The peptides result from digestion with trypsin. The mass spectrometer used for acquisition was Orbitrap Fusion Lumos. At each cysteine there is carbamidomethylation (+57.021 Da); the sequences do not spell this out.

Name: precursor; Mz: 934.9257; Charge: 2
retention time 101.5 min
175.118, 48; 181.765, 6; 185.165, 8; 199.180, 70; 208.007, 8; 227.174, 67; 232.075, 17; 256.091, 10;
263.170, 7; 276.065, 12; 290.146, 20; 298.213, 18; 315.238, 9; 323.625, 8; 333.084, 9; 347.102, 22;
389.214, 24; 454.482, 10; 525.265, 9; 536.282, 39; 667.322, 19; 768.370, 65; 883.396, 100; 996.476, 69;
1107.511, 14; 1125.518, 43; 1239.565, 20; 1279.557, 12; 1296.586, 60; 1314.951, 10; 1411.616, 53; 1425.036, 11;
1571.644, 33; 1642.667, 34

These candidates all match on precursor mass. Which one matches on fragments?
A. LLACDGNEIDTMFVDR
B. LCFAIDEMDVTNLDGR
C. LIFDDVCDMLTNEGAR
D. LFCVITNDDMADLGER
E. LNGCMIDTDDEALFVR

Candidate A.

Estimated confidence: very strong
Peak annotations: 175.118 -> y1+ | 199.180 -> a2+ | 227.174 -> b2+ | 232.075 -> AC internal | 276.065 -> CD internal | 290.146 -> y2+ | 298.213 -> b3+ | 333.084 -> CDG internal | 347.102 -> ACD internal | 389.214 -> y3+ | 536.282 -> y4+ | 667.322 -> y5+ | 768.370 -> y6+ | 883.396 -> y7+ | 996.476 -> y8+ | 1107.511 -> y9-H2O+ | 1125.518 -> y9+ | 1239.565 -> y10+ | 1279.557 -> y11-NH3+ | 1296.586 -> y11+ | 1411.616 -> y12+ | 1571.644 -> y13+ | 1642.667 -> y14+